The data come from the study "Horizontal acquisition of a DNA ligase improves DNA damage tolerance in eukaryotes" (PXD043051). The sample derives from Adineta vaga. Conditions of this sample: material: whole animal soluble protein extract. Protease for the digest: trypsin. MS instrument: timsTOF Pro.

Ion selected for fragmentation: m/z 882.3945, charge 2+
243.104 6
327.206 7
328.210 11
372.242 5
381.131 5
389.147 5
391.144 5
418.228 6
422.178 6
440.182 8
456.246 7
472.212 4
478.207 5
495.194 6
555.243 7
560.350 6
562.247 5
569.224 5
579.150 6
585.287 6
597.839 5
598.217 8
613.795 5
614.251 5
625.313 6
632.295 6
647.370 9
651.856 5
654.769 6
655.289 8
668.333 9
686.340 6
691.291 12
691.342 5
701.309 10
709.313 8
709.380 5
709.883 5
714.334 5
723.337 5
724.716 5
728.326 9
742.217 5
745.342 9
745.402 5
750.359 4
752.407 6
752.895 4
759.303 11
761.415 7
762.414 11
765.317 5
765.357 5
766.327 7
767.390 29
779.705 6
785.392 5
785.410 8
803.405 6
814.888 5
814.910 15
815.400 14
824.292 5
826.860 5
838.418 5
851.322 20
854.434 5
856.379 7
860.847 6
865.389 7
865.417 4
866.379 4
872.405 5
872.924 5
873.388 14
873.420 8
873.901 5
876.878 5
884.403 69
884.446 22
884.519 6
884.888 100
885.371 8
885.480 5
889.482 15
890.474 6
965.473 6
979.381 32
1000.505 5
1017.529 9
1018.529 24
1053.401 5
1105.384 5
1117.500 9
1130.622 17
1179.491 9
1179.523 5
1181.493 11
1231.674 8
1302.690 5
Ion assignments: b(3) = 327.206; b(4) = 456.246; y(5) = 562.247; b(5) = 585.287; y(11)++ = 654.769; b(6)-H2O = 668.333; b(6) = 686.340; y(6) = 691.291; b(7)-H2O = 767.390; b(7) = 785.410; y(7) = 851.322; p-H2O++ = 873.388; y(8) = 979.381; y(10) = 1179.491
Assignment: IVNEETVQC[Carbamidomethyl]EDDGQK
Est. probability: 0.99
Modifications: carbamidomethylation on C9; Formula: C70H114N20O31S; Theoretical neutral mass: 1762.7680 Da; Bond coverage: 8 of 14; Neutral mass: 1762.774 Da; Peptide ends: one end was not made by the enzyme; Order not shown by the fragments: I1-N3, D11-K15